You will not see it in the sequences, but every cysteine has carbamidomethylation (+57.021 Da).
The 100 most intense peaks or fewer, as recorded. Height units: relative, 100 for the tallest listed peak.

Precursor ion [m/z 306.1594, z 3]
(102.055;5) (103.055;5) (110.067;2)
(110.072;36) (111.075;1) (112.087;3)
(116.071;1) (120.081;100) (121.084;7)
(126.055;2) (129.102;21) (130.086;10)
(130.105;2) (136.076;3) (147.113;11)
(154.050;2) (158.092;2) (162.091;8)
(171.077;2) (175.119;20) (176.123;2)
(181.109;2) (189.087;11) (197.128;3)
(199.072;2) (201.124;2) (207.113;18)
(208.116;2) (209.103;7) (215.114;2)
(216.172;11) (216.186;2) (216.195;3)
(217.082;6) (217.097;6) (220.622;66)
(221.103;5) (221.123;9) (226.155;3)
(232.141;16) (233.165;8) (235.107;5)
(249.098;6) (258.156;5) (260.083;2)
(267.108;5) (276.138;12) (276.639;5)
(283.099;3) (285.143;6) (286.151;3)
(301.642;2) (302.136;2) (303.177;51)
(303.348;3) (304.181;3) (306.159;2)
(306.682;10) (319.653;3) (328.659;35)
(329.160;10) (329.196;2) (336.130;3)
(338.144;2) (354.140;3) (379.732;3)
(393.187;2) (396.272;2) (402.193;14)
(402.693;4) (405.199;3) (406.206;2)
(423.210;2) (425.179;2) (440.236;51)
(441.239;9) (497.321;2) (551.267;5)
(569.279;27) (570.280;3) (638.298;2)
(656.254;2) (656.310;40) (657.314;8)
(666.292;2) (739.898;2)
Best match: IFSEHAGR (prob. 0.99)
Monoisotopic mass: 915.4563 Da | Matched intensity: 82% | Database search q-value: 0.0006 | Observed mass: 915.456 Da
Fragment matches:
ion	m/z
immonium E	102.06
immonium H	110.07
immonium H 13C	111.08
immonium R-NH3	112.09
immonium F	120.08
immonium F 13C	121.08
y1-NH3	158.09
y1	175.12
y1 13C	176.12
internal HA-CO	181.11
internal SE-CO	189.09
internal SE-H2O	199.07
internal FS-CO	207.11
internal FS-CO 13C	208.12
internal HA	209.10
y2-NH3	215.11
internal SE	217.08
internal FS-H2O	217.10
y4++	220.62
y4++ 13C	221.12
y2	232.14
a2	233.17
internal FS	235.11
internal EH-H2O	249.10
internal EH	267.11
y5-H2O++	276.14
y5-H2O++ 13C	276.64
y5++	285.14
y3-NH3	286.15
y3	303.18
y3 13C	304.18
parent+++	306.16
y6-H2O++	319.65
y6++	328.66
y6++ 13C	329.16
internal SEH-H2O	336.13
internal EHA	338.14
internal SEH	354.14
y7-H2O++	393.19
y7++	402.19
y7++ 13C	402.69
y4-NH3	423.21
internal SEHA	425.18
y4	440.24
y4 13C	441.24
y5-H2O	551.27
y5	569.28
y5 13C	570.28
y6-H2O	638.30
y6	656.31
y6 13C	657.31

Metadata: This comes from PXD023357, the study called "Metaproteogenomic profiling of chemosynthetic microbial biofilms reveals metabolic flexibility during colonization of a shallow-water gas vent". Sample details: organism: microbial mat metagenome (Epsilon- and Gammaproteobacteria); material: filamentous microbial biofilm; setting: shallow-water marine gas vent, about 3 m depth; extract: total protein, Laemmli buffer and urea, in-gel trypsin digest; method: label-free nanoLC-MS/MS, C18, Q Exactive HF, data-dependent acquisition. enzyme=trypsin.